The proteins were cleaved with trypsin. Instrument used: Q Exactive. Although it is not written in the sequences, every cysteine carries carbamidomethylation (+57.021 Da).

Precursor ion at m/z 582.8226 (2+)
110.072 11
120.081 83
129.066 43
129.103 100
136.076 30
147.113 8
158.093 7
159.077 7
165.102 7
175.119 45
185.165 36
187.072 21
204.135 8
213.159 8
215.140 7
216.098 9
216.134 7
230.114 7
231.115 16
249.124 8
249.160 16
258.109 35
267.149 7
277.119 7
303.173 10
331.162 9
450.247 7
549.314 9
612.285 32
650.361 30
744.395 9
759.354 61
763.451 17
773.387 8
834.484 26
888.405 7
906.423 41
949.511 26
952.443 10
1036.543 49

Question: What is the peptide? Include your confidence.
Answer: KSDALTVQFR
How sure: very high, 99%
Lower-ranked matches: none close

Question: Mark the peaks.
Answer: 120.081 imm F; 158.093 y1-NH3; 175.119 y1; 216.134 b2; 331.162 b3; 450.247 y3; 549.314 y4; 650.361 y5; 763.451 y6; 834.484 y7; 949.511 y8; 1036.543 y9

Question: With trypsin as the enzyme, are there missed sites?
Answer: Yes; the enzyme missed 1, after K1.

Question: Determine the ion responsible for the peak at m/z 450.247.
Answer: m/z: 450.247 | Ion: y3 | Description: the last 3 residues (QFR), charge 1+

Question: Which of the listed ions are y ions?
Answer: y1, y3, y4, y5, y6, y7, y8 and y9.

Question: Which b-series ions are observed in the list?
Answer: b2 and b3.